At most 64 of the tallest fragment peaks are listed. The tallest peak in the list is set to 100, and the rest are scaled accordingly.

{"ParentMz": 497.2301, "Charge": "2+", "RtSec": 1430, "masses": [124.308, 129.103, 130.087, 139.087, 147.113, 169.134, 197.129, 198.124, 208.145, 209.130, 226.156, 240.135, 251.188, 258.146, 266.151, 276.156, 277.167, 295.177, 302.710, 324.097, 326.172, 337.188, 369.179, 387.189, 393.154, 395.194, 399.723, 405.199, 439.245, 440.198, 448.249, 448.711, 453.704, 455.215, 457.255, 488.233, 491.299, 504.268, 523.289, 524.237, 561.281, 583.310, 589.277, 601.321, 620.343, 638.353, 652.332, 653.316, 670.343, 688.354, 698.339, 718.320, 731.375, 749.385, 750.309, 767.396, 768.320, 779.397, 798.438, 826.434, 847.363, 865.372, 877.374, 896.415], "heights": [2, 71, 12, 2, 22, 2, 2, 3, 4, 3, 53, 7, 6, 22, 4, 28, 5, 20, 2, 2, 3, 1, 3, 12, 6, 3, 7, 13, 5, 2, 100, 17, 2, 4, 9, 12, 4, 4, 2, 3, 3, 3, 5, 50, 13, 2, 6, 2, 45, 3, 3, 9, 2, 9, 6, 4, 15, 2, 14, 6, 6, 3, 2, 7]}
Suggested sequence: KM(ox)EPDTEK, possible / QM(ox)AELEEK, unlikely
Neutral mass: 992.446 Da
Annotation under the best match:
y1-H2O: 129.103
y1-NH3: 130.087
y1: 147.113
y2-H2O: 258.146
y2: 276.156
p-H2O++: 488.233
y5: 589.277
b6: 718.320
b7: 847.363
y7: 865.372

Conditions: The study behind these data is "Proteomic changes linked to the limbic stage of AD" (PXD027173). The biological material was derived from Homo sapiens. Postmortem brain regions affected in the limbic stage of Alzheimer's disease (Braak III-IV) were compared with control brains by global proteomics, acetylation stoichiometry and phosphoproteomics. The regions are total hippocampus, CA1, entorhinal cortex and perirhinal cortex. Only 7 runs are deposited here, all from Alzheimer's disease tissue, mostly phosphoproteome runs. Experimental condition: material: brain tissue, perirhinal cortex; clinical group: Alzheimer's disease (Braak stage III-IV); extract: Fe(III)-IMAC phosphopeptide enrichment. Protease for the digest: trypsin. These are HCD spectra acquired on Q Exactive HF.